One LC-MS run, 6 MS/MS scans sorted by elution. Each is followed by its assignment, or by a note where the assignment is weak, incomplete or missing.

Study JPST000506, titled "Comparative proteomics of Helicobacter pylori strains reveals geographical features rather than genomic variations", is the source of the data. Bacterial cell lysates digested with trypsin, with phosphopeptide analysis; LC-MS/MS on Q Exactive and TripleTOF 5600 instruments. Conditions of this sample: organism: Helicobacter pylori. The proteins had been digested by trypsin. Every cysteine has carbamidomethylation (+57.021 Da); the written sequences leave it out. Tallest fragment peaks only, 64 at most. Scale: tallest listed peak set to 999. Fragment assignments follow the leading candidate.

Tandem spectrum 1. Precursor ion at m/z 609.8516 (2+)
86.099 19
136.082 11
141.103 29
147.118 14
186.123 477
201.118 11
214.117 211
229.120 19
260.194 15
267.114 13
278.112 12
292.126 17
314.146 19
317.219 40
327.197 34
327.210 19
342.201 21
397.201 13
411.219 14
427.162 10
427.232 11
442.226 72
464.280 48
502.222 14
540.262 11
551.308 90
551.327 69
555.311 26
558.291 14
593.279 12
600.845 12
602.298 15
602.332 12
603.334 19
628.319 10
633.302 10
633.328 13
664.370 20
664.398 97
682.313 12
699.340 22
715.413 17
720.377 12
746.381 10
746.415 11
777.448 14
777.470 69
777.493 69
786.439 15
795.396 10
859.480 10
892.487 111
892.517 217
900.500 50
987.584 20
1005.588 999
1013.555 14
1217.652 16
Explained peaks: -
What it could be: unidentified

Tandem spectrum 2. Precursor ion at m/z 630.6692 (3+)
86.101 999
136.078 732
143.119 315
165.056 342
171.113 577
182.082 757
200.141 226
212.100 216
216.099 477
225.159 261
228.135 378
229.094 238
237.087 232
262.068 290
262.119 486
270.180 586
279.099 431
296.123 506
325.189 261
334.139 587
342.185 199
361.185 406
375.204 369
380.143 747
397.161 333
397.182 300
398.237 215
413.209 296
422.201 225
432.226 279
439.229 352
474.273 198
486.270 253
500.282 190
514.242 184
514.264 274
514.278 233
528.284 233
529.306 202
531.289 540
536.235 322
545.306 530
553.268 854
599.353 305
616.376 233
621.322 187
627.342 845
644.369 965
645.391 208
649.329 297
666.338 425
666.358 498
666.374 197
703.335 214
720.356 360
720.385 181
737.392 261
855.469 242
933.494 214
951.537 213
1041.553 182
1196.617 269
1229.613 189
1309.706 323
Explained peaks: -
What it could be: unassigned

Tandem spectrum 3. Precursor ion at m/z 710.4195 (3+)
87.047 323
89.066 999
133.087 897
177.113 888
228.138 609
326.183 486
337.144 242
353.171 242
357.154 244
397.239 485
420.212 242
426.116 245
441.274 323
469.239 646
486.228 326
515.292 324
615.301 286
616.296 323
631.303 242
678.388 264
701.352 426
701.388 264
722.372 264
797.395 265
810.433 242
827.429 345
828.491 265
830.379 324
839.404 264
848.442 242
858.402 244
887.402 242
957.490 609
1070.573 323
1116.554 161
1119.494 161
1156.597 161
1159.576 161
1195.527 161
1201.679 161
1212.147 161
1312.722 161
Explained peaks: -
What it could be: unassigned

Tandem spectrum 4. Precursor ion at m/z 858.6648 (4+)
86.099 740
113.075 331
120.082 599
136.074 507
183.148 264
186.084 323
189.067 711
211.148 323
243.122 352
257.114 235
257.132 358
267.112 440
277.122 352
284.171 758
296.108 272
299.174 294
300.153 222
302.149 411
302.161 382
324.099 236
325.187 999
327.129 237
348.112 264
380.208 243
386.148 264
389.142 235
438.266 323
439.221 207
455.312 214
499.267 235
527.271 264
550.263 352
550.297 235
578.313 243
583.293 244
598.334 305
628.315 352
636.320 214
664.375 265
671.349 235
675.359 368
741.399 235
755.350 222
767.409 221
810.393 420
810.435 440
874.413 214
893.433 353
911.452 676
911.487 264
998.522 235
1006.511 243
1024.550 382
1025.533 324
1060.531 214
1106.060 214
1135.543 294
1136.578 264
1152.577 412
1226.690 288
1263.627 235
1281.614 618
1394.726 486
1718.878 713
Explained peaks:
86.099 imm L/I
120.082 imm F
136.074 imm Y
189.067 b2
284.171 y2
300.153 ALD internal
302.149 b3
389.142 LDC internal
438.266 PLNL internal
550.263 y4
583.293 b6-NH3
671.349 b7
767.409 b8-NH3
810.435 y6
911.487 y7
1024.550 y8
1263.627 y10-H2O
1394.726 y11
1718.878 y14
What it could be:
- GMILGQALDCYFENTPLNLEQLTFLHEHK - 90%
Modified residues: only the fixed ones | Theoretical neutral mass: 3430.6690 Da | Precursor error: -11.3 ppm | Stretches of unproven order: G1-M2, L4-A7, L8-T15, P16-N18, L19-Q21, F24-L25, H26-E27, H28-K29

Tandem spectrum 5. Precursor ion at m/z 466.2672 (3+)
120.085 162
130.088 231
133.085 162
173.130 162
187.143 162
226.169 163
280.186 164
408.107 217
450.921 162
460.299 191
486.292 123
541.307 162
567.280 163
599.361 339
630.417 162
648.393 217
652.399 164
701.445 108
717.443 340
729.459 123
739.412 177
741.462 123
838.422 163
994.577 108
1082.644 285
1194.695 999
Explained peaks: -
What it could be: unidentified

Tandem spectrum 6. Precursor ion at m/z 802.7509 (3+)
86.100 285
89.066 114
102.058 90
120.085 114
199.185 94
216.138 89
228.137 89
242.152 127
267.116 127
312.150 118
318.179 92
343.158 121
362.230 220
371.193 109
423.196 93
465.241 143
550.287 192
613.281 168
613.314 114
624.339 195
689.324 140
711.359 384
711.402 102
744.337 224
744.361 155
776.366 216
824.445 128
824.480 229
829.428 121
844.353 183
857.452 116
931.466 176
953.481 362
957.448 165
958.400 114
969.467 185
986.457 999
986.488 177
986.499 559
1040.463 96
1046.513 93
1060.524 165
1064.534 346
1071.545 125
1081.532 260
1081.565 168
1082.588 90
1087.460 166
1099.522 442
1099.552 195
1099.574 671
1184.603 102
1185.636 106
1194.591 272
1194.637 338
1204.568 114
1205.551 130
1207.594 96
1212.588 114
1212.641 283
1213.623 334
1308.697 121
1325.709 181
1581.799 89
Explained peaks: -
What it could be: unidentified